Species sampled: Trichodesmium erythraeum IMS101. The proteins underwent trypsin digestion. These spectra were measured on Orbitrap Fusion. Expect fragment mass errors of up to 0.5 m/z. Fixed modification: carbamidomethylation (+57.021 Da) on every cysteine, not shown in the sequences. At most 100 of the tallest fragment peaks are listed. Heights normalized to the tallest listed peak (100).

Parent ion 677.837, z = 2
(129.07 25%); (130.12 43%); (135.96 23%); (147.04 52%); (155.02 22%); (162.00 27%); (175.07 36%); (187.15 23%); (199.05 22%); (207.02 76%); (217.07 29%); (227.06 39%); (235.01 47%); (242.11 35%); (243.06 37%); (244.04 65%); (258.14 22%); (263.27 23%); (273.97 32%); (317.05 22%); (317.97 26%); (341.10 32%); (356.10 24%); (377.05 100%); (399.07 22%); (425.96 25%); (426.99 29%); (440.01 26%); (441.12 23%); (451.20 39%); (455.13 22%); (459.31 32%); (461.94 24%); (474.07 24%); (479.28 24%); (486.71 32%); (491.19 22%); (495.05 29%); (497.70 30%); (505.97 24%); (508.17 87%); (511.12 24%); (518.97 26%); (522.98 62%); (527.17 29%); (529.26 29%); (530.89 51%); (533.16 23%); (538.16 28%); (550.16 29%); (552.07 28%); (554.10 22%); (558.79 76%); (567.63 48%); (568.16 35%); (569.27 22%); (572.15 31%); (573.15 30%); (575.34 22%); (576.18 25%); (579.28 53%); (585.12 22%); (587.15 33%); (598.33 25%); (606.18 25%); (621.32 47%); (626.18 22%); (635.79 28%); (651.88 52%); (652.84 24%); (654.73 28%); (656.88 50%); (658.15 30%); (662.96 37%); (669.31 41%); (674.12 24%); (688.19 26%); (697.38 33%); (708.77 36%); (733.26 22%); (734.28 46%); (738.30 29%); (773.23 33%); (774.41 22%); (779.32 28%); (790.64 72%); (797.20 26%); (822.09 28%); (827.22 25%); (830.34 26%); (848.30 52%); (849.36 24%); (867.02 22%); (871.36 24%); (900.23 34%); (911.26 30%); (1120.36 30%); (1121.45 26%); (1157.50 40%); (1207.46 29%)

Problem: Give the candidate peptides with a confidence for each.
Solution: FSGSQNLLMTEK
How sure: confident, 99%

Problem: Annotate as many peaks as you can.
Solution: y1-H2O (129.07) | y1 (147.04) | a2 (207.02) | b2-H2O (217.07) | b2 (235.01) | y2-H2O (258.14) | b3-H2O (273.97) | y3 (377.05) | y4-NH3 (491.19) | y4 (508.17) | y5 (621.32) | y6 or b7 (734.28) | b8-NH3 or y7-H2O (830.34) | y7 (848.30) | y7 13C (849.36) | y10 (1120.36) | y10 13C (1121.45) | y11 (1207.46)

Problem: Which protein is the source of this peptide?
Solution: Glutamine-dependent NAD(+) synthetase (nadE, Q113T9), residues 470 to 481.

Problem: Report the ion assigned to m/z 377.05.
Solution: mz=377.05; ion=y3; description=the last 3 residues (TEK), charge 1+

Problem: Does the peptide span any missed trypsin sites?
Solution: None.